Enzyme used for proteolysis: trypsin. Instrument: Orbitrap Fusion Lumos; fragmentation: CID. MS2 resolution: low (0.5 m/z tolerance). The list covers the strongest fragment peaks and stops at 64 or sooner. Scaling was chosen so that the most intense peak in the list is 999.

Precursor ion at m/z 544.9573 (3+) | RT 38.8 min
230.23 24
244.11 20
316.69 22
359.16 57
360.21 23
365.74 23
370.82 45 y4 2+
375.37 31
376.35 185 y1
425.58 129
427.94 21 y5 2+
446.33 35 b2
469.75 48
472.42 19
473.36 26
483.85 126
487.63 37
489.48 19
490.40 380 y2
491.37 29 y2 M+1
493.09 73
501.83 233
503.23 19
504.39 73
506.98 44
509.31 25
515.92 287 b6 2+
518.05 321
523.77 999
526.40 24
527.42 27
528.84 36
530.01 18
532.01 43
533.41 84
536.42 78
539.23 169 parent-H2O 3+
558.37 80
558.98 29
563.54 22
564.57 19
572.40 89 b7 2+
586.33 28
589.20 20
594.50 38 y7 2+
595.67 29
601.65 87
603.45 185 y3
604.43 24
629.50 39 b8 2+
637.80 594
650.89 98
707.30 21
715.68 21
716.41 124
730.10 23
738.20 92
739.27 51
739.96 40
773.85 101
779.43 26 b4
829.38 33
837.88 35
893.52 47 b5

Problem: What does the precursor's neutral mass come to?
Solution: Result 1631.850 Da; calc: (m/z − 1.00728) × 3.

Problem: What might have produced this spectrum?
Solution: [TMT6plex]-SEWM[Oxidation]NHINK[TMT6plex]
Conf.: high, 98%
Next best: nothing close

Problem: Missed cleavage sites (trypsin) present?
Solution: No, none.

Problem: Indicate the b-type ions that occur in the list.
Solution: b2, b4, b5, b6, b7 and b8.